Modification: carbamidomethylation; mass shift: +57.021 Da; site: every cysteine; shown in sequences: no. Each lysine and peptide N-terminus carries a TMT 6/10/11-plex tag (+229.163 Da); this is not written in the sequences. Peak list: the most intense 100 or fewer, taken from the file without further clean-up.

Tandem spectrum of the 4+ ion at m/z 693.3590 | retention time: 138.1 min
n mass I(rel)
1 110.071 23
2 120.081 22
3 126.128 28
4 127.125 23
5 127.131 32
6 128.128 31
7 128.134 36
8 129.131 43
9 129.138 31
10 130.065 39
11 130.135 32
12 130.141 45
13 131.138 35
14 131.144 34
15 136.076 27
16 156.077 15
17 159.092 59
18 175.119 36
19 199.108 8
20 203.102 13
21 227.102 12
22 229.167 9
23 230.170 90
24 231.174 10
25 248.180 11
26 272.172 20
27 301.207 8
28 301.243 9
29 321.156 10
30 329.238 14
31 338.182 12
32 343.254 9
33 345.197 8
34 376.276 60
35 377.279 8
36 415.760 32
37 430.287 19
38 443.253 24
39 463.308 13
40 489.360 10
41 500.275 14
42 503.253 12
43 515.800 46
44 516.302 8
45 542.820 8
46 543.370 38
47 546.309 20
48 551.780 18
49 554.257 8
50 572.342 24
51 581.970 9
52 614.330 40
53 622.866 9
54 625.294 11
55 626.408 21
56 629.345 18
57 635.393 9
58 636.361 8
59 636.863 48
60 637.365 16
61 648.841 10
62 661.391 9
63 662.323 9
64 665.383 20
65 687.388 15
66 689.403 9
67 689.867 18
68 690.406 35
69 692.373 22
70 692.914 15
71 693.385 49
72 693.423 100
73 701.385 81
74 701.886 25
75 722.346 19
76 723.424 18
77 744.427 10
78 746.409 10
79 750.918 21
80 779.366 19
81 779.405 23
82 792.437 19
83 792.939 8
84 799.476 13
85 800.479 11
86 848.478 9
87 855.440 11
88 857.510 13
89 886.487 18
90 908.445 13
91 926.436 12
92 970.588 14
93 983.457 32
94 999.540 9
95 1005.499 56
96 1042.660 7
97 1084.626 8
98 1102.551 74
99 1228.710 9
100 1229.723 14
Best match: KQDAELEEVTWGFGPASEYR (confidence 99%)
Precursor neutral mass: 2769.407 Da
Labelled peaks: 120.081 [immonium F] | 126.128 [reporter ion] | 127.125 [reporter ion] | 127.131 [reporter ion] | 128.128 [reporter ion] | 128.134 [reporter ion] | 129.131 [reporter ion] | 129.138 [reporter ion] | 130.135 [reporter ion] | 130.141 [reporter ion] | 131.138 [reporter ion] | 131.144 [reporter ion] | 136.076 [immonium Y] | 159.092 [immonium W] | 175.119 [y1] | 230.170 [cleaved tag] | 231.174 [cleaved tag iso1] | 321.156 [y2-17] | 338.182 [y2] | 415.760 [b3^2] | 515.800 [b5^2] | 516.302 [b5^2 iso1] | 554.257 [y4] | 572.342 [b6^2] | 625.294 [y5] | 636.863 [b7^2] | 637.365 [b7^2 iso1] | 701.385 [b8^2] | 701.886 [b8^2 iso1] | 722.346 [y6] | 750.918 [b9^2] | 779.366 [y7] | 792.437 [b10-18^2] | 792.939 [b10-18^2 iso1] | 926.436 [y8] | 983.457 [y9]
Likely co-fragmented peptide: VTIM[Oxidation]WTPPESPVTGYR [z=3] - 430.287 [b2] | 543.370 [b3] | 690.406 [b4] | 692.373 [y6] | 779.405 [y7] | 908.445 [y8] | 1005.499 [y9] | 1102.551 [y10]

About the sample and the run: Sample species: Sus scrofa domesticus. Digestion enzyme: trypsin. The mass spectrometer used was Orbitrap Fusion Lumos, with HCD as the fragmentation method.